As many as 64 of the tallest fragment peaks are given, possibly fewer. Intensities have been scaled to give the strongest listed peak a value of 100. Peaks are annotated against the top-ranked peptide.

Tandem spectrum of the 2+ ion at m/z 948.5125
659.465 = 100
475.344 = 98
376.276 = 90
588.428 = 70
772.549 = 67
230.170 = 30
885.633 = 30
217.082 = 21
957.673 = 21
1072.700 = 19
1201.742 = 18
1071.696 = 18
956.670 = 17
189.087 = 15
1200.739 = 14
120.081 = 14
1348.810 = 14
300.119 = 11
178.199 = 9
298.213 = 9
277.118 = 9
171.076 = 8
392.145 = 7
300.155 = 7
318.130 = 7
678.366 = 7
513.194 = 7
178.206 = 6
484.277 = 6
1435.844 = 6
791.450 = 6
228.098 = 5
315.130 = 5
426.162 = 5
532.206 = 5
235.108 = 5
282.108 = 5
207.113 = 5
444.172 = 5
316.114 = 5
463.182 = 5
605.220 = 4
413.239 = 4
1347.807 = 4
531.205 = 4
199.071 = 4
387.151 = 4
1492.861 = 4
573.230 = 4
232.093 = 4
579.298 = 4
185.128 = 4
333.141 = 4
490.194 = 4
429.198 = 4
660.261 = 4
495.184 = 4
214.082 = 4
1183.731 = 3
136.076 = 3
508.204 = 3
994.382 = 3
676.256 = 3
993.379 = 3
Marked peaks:
  659.465 y4
  475.344 y2
  376.276 y1
  588.428 y3
  772.549 y5
  230.170 cleaved tag
  885.633 y6
  217.082 b2
  1072.700 y8 isotope
  1201.742 y9 isotope
  1071.696 y8
  956.670 y7
  189.087 a2
  1200.739 y9
  120.081 Imm-F
  300.119 b3-H2O
  298.213 int ALL
  277.118 int FE
  392.145 int FED
  300.155 int DAL
  318.130 b3
  235.108 int SF
  207.113 int SF-CO
  444.172 b5-H2O
  316.114 int EDA
  463.182 int FEDA
  413.239 int DALL
  1347.807 y10
  531.205 b6-H2O
  199.071 b2-H2O
  387.151 b4-H2O
  232.093 int SGS
  185.128 int AL
  333.141 int TSGS
  429.198 int EDAL
  214.082 int SGS-H2O
  994.382 b10-H2O isotope
  993.379 b10-H2O
Best candidate: SETSGSFEDALLAIVK[+229.1629] (firm)
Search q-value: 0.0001
From protein: Annexin A4 (Anxa4, P97429)
Organism: Mus musculus

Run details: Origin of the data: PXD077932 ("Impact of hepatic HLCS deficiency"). The sample was sourced from Mus musculus. Sample conditions: run type: fraction series; material: liver; genotype: Hlcs floxed; time: 24 h fasted; tmt mix: eGFP-injected control and iCre-injected Hlcs liver knockout; fraction: 1. Digestion of the proteins employed trypsin. Instrument: Orbitrap Fusion Lumos, HCD.